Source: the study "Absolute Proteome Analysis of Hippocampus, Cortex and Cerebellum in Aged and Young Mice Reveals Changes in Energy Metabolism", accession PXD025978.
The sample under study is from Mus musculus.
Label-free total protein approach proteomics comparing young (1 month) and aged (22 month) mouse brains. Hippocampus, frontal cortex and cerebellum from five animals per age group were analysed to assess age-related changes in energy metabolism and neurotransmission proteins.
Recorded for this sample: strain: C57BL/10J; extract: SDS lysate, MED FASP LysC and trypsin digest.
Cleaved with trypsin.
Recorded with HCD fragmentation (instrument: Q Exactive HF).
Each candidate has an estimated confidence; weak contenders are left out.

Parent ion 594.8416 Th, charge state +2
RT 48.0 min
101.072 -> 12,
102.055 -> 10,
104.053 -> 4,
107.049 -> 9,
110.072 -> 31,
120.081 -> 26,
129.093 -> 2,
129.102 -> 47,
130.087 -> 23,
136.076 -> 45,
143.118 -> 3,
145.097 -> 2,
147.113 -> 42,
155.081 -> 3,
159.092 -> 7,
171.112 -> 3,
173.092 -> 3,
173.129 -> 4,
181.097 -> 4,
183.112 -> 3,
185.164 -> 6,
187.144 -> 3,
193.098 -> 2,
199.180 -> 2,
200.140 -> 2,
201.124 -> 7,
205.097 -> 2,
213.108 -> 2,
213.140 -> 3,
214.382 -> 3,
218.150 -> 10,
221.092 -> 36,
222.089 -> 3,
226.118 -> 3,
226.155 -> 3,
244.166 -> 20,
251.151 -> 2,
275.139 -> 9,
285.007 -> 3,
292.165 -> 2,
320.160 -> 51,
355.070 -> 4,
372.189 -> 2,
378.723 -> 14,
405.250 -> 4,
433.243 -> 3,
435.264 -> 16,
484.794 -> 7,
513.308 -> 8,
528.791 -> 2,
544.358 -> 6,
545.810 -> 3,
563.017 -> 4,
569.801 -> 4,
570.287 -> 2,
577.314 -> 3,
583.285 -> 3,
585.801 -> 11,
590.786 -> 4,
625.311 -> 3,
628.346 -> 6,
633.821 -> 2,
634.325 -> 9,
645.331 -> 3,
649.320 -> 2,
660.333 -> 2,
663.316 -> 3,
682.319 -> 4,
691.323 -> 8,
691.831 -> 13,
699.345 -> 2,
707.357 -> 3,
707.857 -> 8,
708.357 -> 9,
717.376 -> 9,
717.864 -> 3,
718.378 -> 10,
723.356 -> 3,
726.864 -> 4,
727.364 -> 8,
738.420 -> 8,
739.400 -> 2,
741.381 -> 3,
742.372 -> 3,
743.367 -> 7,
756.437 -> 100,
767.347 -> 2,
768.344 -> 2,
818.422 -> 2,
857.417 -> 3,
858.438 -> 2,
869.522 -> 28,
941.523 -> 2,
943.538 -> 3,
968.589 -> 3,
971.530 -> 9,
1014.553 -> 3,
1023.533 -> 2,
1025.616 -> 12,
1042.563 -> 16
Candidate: YGVLPDRGIAK (firm)
Molecular formula: C54H89N15O15 | Calculated monoisotopic mass: 1187.6663 Da | Precursor error: +2.0 ppm | Matched intensity: 58% | Observed mass: 1187.669 Da
Explained peaks:
129.102 y1-H2O
130.087 y1-NH3
136.076 imm(Y)
143.118 int. GI-CO
147.113 y1
171.112 int. GI
193.098 a2
200.140 y2-H2O
201.124 y2-NH3
218.150 y2
221.092 b2
292.165 a3
320.160 b3
378.723 y7^2
405.250 a4
433.243 b4
435.264 y8^2
484.794 y9^2
513.308 y10^2
544.358 y5
645.331 b6
738.420 y7-H2O
756.437 y7
869.522 y8
943.538 a9
968.589 y9
971.530 b9
1025.616 y10
1042.563 b10